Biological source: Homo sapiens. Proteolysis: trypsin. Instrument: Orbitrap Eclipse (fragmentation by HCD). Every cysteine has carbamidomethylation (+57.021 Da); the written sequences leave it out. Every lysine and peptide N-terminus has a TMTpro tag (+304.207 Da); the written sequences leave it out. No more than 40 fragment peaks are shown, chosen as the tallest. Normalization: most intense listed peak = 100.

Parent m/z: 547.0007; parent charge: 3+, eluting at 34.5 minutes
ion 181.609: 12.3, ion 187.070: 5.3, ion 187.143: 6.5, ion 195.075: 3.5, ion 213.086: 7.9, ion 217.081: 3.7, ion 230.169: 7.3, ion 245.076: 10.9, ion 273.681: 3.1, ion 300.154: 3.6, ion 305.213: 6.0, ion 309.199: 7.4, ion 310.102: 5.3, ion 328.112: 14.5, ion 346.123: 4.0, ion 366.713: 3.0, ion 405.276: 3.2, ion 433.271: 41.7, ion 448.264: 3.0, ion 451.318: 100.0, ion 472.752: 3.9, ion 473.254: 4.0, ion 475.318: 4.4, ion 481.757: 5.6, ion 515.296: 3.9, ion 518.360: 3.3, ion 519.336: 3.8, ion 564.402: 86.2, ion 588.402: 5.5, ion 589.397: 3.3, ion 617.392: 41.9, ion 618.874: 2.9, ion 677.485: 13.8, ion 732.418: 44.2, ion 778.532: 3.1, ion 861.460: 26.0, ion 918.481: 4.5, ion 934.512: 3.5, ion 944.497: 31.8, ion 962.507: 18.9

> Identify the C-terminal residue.
K = lysine.

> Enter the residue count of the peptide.
It has 9 residues.

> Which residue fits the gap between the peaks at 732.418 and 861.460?
That is a gap of 129.042, so it matches glutamate (E) (residue mass 129.043).

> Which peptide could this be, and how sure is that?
{"QLADETLLK": 0.99}

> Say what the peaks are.
y1 = 451.318, y2 = 564.402, y3 = 677.485, y4 = 778.532, b1 = 433.271, b3 = 617.392, b4 = 732.418, b5 = 861.460, b6 = 962.507, b6-18 = 944.497, a1 = 405.276, a2 = 518.360, a3 = 589.397, a6 = 934.512, AD internal = 187.070, DE-28 internal = 217.081, DE internal = 245.076, LAD internal = 300.154, DET-18 internal = 328.112, DET internal = 346.123, whole tag = 305.213

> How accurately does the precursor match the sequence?
Expected m/z 547.0022; deviation -2.8 ppm.

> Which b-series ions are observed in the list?
b1, b3, b4, b5 and b6.

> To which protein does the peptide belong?
Lamin-B1 (LMNB1, P20700), residues 183 to 191.